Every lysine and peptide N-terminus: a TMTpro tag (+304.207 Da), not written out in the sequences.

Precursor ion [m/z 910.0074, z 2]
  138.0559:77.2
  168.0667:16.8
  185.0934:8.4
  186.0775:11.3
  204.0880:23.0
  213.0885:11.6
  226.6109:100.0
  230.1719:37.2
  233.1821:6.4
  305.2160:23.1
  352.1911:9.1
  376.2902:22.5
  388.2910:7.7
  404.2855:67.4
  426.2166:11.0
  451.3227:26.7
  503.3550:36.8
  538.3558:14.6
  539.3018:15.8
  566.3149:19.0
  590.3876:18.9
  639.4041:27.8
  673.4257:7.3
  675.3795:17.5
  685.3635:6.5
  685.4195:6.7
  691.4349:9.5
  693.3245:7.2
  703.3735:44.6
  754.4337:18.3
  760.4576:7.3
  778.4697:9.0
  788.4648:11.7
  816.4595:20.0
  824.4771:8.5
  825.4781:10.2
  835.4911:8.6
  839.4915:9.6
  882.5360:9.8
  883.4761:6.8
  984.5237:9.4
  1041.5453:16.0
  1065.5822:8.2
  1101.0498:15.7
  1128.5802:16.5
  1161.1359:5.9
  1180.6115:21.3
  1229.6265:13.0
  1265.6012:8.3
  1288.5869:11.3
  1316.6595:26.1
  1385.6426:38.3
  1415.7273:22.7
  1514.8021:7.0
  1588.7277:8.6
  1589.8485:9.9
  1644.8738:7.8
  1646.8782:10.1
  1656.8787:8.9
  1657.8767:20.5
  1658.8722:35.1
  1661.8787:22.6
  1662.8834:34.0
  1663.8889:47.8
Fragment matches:
| m/z | ion |
|---|---|
| 451.3227 | y1 |
| 538.3558 | y2 |
| 639.4041 | y3 |
| 754.4337 | y4 |
| 883.4761 | y5 |
| 984.5237 | y6 |
| 1041.5453 | y7 |
| 1128.5802 | y8 |
| 1229.6265 | y9 |
| 1316.6595 | y10 |
| 1415.7273 | y11 |
| 404.2855 | b1 |
| 503.3550 | b2 |
| 590.3876 | b3 |
| 691.4349 | b4 |
| 778.4697 | b5 |
| 835.4911 | b6 |
| 1065.5822 | b8 |
| 1180.6115 | b9 |
| 673.4257 | b4-H2O |
| 760.4576 | b5-H2O |
| 376.2902 | a1 |
| 305.2160 | cleaved tag |
Likeliest peptide: VVSTSGTEDTSK (0.99)
PTMs: only the fixed ones
Chemical formula: C64[13C]14H133N15[15N]4O29
Monoisotopic mass: 1817.9868 Da
Precursor mass error: +7.4 ppm
Intensity explained: 35%
Taxon: Mus musculus
Precursor neutral mass: 1818.000 Da

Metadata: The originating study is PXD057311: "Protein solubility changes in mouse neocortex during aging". The sample under study is from Mus musculus. Sample details: run type: fraction series; material: neocortex; fraction: basic pH fraction 64. The protease here was trypsin. Fragment spectra were generated by HCD and measured on Orbitrap Exploris 480.